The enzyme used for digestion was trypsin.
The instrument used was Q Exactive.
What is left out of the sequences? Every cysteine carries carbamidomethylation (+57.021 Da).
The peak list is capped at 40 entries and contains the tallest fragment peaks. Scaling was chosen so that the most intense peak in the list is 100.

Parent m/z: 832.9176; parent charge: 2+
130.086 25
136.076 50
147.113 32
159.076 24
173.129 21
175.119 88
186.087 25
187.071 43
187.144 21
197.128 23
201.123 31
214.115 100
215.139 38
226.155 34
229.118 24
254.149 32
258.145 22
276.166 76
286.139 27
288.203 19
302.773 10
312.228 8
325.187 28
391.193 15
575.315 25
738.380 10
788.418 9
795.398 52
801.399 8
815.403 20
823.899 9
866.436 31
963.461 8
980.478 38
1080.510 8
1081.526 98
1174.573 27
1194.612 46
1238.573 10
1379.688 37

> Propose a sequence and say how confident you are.
DAVGQLTNAGYAIDTR
Conf.: 99%
Also possible: none in contention

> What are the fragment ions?
136.076 immonium Y | 159.076 a2 | 175.119 y1 | 186.087 GQ internal | 187.071 b2 | 187.144 LT-CO internal | 197.128 LT-H2O internal | 201.123 ID-CO internal | 215.139 LT internal | 229.118 ID internal | 258.145 a3 | 276.166 y2 | 286.139 b3 | 391.193 y3 | 575.315 y5 | 738.380 y6 | 795.398 y7 | 866.436 y8 | 980.478 y9 | 1081.526 y10 | 1194.612 y11 | 1379.688 y13

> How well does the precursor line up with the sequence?
Theoretical m/z 832.9156; mass error +2.5 ppm.

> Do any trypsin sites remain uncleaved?
No site was missed.

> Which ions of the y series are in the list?
y1, y2, y3, y5, y6, y7, y8, y9, y10, y11 and y13.